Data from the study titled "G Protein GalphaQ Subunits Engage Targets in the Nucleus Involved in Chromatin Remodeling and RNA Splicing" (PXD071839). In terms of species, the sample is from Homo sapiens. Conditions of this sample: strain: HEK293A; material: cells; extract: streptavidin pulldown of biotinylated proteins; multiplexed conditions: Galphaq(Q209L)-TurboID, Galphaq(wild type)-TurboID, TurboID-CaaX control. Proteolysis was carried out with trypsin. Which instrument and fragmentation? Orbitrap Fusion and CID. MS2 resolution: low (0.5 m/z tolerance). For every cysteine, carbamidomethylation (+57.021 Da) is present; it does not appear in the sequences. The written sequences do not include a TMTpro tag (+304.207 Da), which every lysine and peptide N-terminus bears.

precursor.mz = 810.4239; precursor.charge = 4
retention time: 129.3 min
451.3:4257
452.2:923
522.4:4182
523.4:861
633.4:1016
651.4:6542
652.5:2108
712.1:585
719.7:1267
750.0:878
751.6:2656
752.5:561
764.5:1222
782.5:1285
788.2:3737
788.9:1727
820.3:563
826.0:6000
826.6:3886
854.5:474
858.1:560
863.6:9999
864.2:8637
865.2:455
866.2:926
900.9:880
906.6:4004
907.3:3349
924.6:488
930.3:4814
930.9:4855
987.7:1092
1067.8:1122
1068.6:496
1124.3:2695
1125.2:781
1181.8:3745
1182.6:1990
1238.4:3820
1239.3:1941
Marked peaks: y1 +K at 451.3 | y2 +A at 522.4 | y3 +E at 651.4 | y4 +I at 764.5 | b11^2+ at 751.6 | b13^2+ +DN at 866.2 | b14^2+ +Q at 930.3 | b15^2+ +D at 987.7 | b16^2+ +C at 1067.8 | b17^2+ +I at 1124.3 | b18^2+ +D at 1181.8 | b19^2+ +L at 1238.4 | y1 13C at 452.2 | y2 13C at 523.4 | y3 13C at 652.5
ID: EGLGVNEVHYVDNQDCIDLIEAK
Chance of being right: 0.99
Alternatives: none
Calculated mass: 3237.6473 Da
Mass error: +5.9 ppm
Protein's organism: Homo sapiens
Residues whose order the peaks leave open: E1-V11, D12-N13